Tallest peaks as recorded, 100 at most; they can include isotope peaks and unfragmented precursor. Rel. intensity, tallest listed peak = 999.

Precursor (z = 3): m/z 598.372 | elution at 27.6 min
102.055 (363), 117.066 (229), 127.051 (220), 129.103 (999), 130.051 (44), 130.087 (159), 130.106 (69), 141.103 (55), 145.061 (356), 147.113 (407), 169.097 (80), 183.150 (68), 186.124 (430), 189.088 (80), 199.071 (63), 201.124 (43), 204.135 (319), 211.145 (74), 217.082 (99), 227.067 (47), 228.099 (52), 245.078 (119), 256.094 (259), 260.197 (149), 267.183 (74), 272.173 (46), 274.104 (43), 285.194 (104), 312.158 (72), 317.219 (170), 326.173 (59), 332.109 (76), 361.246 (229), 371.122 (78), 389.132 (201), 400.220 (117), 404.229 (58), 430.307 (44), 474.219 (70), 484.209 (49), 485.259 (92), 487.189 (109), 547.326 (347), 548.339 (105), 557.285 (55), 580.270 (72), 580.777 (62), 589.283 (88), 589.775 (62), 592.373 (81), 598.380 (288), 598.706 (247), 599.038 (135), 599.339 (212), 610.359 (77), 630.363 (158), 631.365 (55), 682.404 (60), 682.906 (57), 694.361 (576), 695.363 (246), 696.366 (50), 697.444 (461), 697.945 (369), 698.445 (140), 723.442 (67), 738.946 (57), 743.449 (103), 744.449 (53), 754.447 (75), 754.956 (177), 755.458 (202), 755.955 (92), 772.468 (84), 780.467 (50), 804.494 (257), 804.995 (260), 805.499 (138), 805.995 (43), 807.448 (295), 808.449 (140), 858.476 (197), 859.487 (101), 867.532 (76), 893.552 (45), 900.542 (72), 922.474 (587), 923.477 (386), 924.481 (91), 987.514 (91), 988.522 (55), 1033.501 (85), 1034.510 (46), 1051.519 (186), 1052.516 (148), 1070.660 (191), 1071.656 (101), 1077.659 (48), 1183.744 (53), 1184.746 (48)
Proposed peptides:
- GKVDPLIGLKENVIIGK	secure, 99%
Modified residues: none
Formula: C82H145N21O23
Theoretical neutral mass: 1792.0822 Da
Backbone bonds with an ion: 11 of 16
Measured neutral mass: 1792.094 Da
Peak assignments: y1-H2O at 129.103, y13^2 at 697.444, b2 at 186.124, y1 at 147.113, y13^2 M+1 at 697.945, immonium E at 102.055, y2 at 204.135, y15^2 M+1 at 804.995, y15^2 at 804.494, y14^2 M+1 at 755.458, y10 at 1070.660, y14^2 at 754.956, y3 at 317.219, y1-NH3 at 130.087, y13^2 M+2 at 698.445, y15^2 M+2 at 805.499, b4 at 400.220, b3 at 285.194, y10 M+1 at 1071.656, y14^2 M+2 at 755.955, y11^2 at 592.373, b2-NH3 at 169.097, b6 at 610.359, y7-H2O at 754.447, b3-H2O at 267.183, internal VDP at 312.158, y1-H2O M+1 at 130.106, b7 at 723.442, b13^2 at 682.404, internal DPL at 326.173, b14^2 at 738.946, b13^2 M+1 at 682.906, y11 at 1183.744, b8 at 780.467, y11 M+1 at 1184.746, b9 at 893.552, y4 at 430.307, y15^2 M+3 at 805.995
Likely interfering peptide: GSEDIM(ox)WTIK, 2+, precursor 598.29. Ions: b2 at 145.061, y2 at 260.197, b3 at 274.104, y3 at 361.246, b4 at 389.132, y4 at 547.326, y5 at 694.361, y6 at 807.448, y7 at 922.474, y8 at 1051.519

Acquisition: Species of origin: Desulfofundulus sp. TPOSR. Sample conditions: strain: TPOSR (DSM 110707); genome: GCF_011393055.1; material: cells; treatment: lactate (20 mM) as electron donor; time: mid-exponential phase. Protease for the digest: trypsin. The mass spectrometer used was Orbitrap Exploris 480, with HCD as the fragmentation method.